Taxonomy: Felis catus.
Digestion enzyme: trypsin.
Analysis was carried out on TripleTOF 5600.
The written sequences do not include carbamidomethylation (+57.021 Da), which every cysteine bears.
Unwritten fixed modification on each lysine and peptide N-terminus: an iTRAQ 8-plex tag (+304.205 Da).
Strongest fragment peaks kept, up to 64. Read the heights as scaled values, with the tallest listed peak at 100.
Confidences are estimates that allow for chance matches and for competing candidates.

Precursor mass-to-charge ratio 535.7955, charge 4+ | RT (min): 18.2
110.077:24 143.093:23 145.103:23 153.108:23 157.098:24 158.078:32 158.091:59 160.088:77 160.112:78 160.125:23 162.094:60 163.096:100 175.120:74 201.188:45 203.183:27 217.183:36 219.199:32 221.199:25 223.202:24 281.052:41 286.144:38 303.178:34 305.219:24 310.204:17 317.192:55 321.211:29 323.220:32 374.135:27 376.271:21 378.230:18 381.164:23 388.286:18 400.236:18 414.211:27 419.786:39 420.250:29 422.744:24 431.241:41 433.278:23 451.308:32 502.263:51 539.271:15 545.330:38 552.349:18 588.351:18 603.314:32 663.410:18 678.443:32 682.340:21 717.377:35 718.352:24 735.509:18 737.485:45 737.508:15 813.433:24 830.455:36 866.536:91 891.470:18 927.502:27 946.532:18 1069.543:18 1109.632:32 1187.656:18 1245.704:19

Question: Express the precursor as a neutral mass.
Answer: Subtract 1.00728 from the m/z and multiply the result by 4: 2139.153 Da.

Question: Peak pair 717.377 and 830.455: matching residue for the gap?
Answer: The separation is 113.078, consistent with leucine or isoleucine (L/I) at residue mass 113.084.

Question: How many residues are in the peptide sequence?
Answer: The peptide is 14 residues long.

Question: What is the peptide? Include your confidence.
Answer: KEPM(+15.99)EALNTAQGAR
Estimated probability: 99%
Alternative assignments: -

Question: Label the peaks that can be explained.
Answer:
| m/z | ion |
|---|---|
| 175.12 | y1 |
| 158.09 | y1-NH3 |
| 502.26 | y5 |
| 431.24 | y4 |
| 830.46 | y8 |
| 717.38 | y7 |
| 303.18 | y3 |
| 603.31 | y6 |
| 414.21 | y4-NH3 |
| 813.43 | y8-NH3 |
| 737.51 | b1 |

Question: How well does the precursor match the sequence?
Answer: Since the calculated m/z is 535.7965, the error works out to -1.8 ppm.